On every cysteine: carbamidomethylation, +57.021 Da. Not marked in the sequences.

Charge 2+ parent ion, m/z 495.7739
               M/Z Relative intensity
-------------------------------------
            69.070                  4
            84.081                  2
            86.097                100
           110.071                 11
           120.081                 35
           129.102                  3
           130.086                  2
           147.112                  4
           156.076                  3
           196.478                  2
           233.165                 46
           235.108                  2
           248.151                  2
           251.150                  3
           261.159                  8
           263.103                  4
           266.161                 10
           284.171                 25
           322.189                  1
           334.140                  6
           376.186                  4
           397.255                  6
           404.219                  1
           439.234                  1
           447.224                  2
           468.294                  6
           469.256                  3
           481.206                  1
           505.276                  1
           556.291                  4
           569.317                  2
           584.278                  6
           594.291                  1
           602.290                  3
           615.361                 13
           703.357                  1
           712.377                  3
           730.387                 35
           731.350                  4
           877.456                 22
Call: IFDFALHK (99%)
Elemental formula: C49H71N11O11 | Theoretical neutral mass: 989.5335 Da | Intensity explained: 91% | Cleavages seen: 7 of 7 | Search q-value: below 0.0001 | Protein match: Protein transport protein SEC13 (SMACR_00646, A0A8S8ZSZ9) | Location: 97-104 | Observed mass: 989.533 Da
Peak identities:
86.097  imm(L/I)
233.165  a_2
730.387  y_6
120.081  imm(F)
284.171  y_2
877.456  y_7
615.361  y_5
110.071  imm(H)
266.161  y_2-H2O
261.159  b_2
468.294  y_4
397.255  y_3
334.140  int. DFA
376.186  b_3
263.103  int. FD
147.112  y_1
129.102  y_1-H2O
712.377  y_6-H2O
251.150  int. LH
469.256  int. FALH
235.108  int. FD-CO
130.086  y_1-NH3
447.224  int. DFAL
84.081  imm(K-NH3)
594.291  b_5
481.206  int. FDFA
439.234  y_7++
322.189  int. ALH

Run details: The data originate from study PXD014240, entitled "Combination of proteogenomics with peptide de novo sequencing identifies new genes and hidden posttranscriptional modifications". The sample was obtained from Sordaria macrospora. The sample: strain: R19027 (wild type); genotype: wild type; genome: PRJNA391581; material: mycelium; time: 7 days; medium: BMM liquid medium; method: trypsin digestion, pH 8. Protease: trypsin.